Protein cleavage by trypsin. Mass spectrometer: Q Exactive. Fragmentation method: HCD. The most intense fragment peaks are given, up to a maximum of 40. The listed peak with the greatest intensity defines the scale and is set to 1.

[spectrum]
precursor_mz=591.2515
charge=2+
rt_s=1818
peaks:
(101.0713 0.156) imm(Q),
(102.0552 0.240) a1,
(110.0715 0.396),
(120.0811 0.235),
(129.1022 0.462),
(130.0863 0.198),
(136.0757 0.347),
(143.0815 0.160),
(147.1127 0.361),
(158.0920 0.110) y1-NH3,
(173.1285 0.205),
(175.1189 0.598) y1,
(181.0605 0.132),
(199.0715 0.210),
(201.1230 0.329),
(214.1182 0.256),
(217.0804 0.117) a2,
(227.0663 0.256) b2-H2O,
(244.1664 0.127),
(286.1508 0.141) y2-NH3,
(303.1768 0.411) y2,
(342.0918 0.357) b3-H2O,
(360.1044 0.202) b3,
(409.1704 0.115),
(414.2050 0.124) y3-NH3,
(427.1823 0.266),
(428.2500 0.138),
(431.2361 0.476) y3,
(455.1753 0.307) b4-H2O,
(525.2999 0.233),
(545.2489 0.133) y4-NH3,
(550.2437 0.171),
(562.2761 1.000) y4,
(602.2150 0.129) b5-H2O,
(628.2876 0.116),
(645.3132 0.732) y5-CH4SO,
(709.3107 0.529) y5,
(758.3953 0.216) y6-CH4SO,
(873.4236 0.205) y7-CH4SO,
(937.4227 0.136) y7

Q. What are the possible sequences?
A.
* EDDLM(ox)MQQR	confident, 99%

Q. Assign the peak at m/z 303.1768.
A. The identity of the m/z 303.1768 peak is y2: the last 2 residues (QR), charge 1+.

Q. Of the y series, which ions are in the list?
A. y1, y2, y3, y4, y5 and y7.